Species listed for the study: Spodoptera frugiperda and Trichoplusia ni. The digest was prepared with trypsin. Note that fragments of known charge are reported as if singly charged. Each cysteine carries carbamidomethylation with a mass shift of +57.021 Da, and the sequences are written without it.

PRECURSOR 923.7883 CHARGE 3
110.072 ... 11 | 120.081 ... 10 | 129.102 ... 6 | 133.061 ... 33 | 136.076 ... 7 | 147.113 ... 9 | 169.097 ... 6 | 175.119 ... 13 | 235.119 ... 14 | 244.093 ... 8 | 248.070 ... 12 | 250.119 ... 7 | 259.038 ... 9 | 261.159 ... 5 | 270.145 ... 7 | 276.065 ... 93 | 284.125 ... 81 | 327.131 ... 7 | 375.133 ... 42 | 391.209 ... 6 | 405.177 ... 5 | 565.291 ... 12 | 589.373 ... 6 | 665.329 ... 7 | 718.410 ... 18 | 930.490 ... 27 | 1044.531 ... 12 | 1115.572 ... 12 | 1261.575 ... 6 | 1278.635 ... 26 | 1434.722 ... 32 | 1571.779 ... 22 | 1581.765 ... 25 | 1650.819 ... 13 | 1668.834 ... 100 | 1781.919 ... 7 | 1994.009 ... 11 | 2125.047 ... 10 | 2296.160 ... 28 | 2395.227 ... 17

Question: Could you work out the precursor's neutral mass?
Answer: 2768.343 Da, found by subtracting 1.00728 from the m/z and multiplying the difference by 3.

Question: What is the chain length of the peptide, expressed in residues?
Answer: 25 residues long.

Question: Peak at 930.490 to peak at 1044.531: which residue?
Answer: A gap of 114.041 fits asparagine (N), residue mass 114.043.

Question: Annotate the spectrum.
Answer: imm H (110.07), imm Y (136.08), y1 (175.12), int(PH) (235.12), int(DQ) (244.09), a2 (248.07), b2 (276.07), int(NPD) (327.13), b3 (375.13), int(PHGV) (391.21), y5 (589.37), y6 (718.41), y8 (930.49), y9 (1044.53), y10 (1115.57), y11 (1278.64), y13 (1434.72), y14 (1571.78), y15-H2O (1650.82), y15 (1668.83), y16 (1781.92), y18-NH3 (1994.01), y21 (2296.16), y22 (2395.23)

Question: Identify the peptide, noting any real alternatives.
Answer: DCVVGLDQTLPHGVYANPDELSTLR
Estimated probability: 99%

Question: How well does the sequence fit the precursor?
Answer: From the calculated m/z, 923.7886, an error of -0.3 ppm follows.